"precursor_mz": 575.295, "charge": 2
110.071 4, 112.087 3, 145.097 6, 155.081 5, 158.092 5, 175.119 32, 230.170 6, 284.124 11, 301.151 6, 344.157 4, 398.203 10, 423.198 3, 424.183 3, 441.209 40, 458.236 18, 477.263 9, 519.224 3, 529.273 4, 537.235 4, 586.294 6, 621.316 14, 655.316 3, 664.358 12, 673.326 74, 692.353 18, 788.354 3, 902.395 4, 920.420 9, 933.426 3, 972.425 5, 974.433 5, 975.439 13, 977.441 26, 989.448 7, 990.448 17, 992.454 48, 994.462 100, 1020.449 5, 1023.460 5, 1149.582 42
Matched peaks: 112.087 -> immonium R-NH3; 158.092 -> y1-NH3; 175.119 -> y1; 284.124 -> internal PGE; 344.157 -> y3-NH3; 441.209 -> y4-NH3; 458.236 -> y4; 477.263 -> b2; 529.273 -> y5; 586.294 -> y6; 621.316 -> b4; 655.316 -> y7-H2O; 664.358 -> a5; 673.326 -> y7; 692.353 -> b5; 788.354 -> y8; 1149.582 -> p
Hits:
- [TMTpro]-GDSGAPGER	0.99
Formula: C40[13C]7H77N13[15N]2O18 | Monoisotopic mass: 1148.5747 Da | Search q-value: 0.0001 | Protein match: Collagen alpha-1(III) chain (Col3a1, P08121) | Residues: 674-682 | Order not shown by the fragments: P6-E8

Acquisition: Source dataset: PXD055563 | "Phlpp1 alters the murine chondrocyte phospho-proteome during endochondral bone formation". The biological source of the sample is Mus musculus. The enzyme used for digestion was trypsin. The instrument in this experiment was Orbitrap Fusion Lumos.